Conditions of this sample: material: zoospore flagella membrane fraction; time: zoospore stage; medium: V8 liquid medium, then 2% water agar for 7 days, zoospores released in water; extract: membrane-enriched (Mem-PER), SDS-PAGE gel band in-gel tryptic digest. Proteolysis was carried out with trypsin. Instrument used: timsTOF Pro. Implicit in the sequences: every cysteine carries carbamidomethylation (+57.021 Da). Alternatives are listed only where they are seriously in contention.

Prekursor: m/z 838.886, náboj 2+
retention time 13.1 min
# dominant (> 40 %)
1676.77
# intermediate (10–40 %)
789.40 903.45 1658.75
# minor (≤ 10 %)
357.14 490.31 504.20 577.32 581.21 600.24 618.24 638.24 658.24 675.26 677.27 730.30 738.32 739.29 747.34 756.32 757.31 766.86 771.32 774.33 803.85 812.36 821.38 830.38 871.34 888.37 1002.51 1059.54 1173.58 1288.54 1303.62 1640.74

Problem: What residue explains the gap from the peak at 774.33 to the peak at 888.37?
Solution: Spacing 114.04 -> asparagine (N), residue mass 114.04.

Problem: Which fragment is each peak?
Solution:
577.32	y5+
789.40	y7+
903.45	y8+
1002.51	y9+
1059.54	y10+
1173.58	y11+
766.86	y14++
504.20	b5+
618.24	b6+
675.26	b7+
774.33	b8+
888.37	b9+
1288.54	b13+
357.14	b4-H2O+
658.24	b7-NH3+
756.32	b8-H2O+
757.31	b8-NH3+
871.34	b9-NH3+
830.38	precursor-NH3++
1676.77	precursor+

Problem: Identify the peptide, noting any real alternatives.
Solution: GSTEENGVNPDSTLEK
Chance of being right: 99%